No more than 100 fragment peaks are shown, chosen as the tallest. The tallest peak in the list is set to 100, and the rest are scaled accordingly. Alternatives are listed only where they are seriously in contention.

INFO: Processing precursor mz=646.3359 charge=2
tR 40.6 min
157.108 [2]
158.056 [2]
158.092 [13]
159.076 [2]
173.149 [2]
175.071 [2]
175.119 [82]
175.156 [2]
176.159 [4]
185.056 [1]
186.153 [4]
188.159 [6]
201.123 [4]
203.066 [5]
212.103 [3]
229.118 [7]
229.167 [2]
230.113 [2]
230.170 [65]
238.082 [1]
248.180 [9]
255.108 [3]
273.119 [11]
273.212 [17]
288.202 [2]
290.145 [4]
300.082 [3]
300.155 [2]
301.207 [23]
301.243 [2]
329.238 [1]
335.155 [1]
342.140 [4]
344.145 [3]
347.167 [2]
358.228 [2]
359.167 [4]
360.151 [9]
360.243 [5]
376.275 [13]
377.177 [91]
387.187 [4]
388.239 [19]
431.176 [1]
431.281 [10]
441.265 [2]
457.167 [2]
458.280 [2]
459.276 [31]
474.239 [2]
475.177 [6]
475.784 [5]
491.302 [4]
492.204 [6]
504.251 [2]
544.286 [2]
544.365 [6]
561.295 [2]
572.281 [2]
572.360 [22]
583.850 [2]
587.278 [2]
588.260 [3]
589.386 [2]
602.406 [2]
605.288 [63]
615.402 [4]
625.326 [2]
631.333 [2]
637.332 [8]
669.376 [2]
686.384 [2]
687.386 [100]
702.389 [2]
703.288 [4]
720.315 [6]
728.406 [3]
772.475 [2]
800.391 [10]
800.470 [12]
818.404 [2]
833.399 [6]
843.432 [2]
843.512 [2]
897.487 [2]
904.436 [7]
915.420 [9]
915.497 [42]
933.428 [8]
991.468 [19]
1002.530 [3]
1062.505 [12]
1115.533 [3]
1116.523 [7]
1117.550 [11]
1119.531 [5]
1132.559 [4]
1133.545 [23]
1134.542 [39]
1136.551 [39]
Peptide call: (tmt)-ASALDLDSDR (0.99)
Modified residues: a TMT 6/10/11-plex tag on the N-terminus
Formula: C50[13C]4H91N14[15N]O21
Precursor mass error: -3.6 ppm
Backbone bonds with an ion: 9 of 9
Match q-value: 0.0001
Taxon: Drosophila melanogaster
Observed mass: 1290.657 Da
Fragment ions: 157.108 (y1-H2O); 158.092 (y1-NH3); 159.076 (internal SA); 175.071 (internal DS-CO); 175.119 (y1); 185.056 (internal DS-H2O); 201.123 (internal LD-CO); 203.066 (internal DS); 229.118 (internal LD); 230.170 (intact tag); 273.119 (y2-NH3); 273.212 (a1); 290.145 (y2); 300.155 (internal ALD); 301.207 (b1); 344.145 (internal DLD); 359.167 (y3-H2O); 360.151 (y3-NH3); 360.243 (a2); 377.177 (y3); 387.187 (internal SALD); 388.239 (b2); 431.176 (internal DLDS); 431.281 (a3); 441.265 (b3-H2O); 459.276 (b3); 475.177 (y4-NH3); 492.204 (y4); 544.365 (a4); 572.360 (b4); 587.278 (y5-H2O); 588.260 (y5-NH3); 605.288 (y5); 637.332 (precursor-H2O^2); 669.376 (b5-H2O); 687.386 (b5); 703.288 (y6-NH3); 720.315 (y6); 772.475 (a6); 800.470 (b6); 833.399 (y7); 897.487 (b7-H2O); 904.436 (y8); 915.497 (b7); 991.468 (y9); 1002.530 (b8); 1117.550 (b9)

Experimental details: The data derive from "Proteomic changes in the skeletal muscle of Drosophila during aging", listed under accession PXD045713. The sample was prepared from Drosophila melanogaster. Conditions of this sample: run type: fraction series; strain: w1118; material: thorax (skeletal muscle), male; mixed conditions: age 1 week and 8 weeks; fraction: 6. Digest: trypsin. Fragmentation by HCD; spectra measured on Orbitrap Fusion.